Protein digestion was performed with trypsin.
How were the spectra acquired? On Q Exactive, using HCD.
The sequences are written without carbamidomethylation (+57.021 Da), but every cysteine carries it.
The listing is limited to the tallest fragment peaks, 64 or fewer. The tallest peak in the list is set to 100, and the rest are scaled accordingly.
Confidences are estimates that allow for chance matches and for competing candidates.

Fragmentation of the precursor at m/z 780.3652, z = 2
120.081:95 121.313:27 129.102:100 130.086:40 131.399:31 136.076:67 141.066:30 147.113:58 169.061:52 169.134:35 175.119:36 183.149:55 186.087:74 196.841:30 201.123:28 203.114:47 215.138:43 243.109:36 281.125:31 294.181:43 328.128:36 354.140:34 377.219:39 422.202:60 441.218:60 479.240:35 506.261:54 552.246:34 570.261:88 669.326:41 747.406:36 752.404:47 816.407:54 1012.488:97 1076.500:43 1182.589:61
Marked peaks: 120.081: F immonium, 129.102: y1-H2O, 130.086: y1-NH3, 147.113: y1, 169.061: b2-NH3, 186.087: b2, 243.109: internal-NQ, 294.181: y2, 354.140: b4-NH3, 377.219: y3-CH4SO, 441.218: y3, 506.261: y4-CH4SO, 552.246: y4-H2O, 570.261: y4, 669.326: y5, 816.407: y6, 1012.488: y8-CH4SO, 1182.589: y10-CH4SO
Top hit: ANQGLMEFVEM(ox)FK
Reliability: firm, 99%
Molecular formula: C69H106N16O21S2
Theoretical neutral mass: 1558.7160 Da
Precursor error: -0.1 ppm
Neutral mass: 1558.716 Da